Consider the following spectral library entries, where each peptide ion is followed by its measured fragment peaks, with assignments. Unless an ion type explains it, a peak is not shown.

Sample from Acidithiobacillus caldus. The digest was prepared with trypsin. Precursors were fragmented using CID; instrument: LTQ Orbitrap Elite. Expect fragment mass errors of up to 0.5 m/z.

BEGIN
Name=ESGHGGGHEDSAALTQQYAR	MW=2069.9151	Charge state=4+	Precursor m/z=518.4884
 Product m/z       height          Ion
--------------------------------------
      383.80          182         y6^2
      409.27          261           y3
      463.82          603    b15-H2O^3
      469.75          522        b15^3
      537.39          682           y4
      538.34          145   y4 isotope
      596.98          576        b13^2
      653.50          999        b14^2
      665.44          195           y5
      666.36           66   y5 isotope
      703.85          167        b15^2
END
Probability: 99%